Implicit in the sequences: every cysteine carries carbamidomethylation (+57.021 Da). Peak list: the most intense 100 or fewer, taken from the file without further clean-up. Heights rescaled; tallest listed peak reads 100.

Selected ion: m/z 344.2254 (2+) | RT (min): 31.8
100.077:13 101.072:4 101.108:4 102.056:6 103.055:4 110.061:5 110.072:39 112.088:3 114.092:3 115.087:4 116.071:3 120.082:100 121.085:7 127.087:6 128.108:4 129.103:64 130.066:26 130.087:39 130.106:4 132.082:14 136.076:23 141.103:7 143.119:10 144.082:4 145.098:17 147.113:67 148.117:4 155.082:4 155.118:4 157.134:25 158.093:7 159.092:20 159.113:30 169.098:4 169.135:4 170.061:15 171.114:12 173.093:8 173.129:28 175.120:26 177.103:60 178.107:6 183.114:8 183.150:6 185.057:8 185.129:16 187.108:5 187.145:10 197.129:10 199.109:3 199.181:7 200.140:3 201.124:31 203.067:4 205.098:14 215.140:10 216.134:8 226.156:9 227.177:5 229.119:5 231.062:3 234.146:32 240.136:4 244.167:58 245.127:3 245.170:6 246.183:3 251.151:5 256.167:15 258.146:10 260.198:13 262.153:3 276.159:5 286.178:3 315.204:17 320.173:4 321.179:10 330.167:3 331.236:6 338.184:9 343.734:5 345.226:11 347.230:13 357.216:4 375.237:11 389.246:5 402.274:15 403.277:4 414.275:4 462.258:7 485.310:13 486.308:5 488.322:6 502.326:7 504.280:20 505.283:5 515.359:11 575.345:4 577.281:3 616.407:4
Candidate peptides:
  ATLAAIK (confidence 99%)
Monoisotopic mass: 686.4327 Da | Error: +5.2 ppm | Intensity explained: 21% | Order taken from the database: none
Annotated peaks:
101.108,K immonium
129.103,y1-H2O
130.087,y1-NH3
130.106,y1-H2O isotope
145.098,a2
147.113,y1
148.117,y1 isotope
155.082,b2-H2O
173.093,b2
260.198,y2
286.178,b3
331.236,y3
357.216,b4
402.274,y4
403.277,y4 isotope
515.359,y5
616.407,y6

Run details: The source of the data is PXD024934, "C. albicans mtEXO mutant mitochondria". The sample was sourced from Candida albicans. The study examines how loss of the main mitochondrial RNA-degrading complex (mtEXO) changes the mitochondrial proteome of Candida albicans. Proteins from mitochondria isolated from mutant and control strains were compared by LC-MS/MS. Digestion protease: trypsin. Instrument and fragmentation method: LTQ Orbitrap Elite, HCD.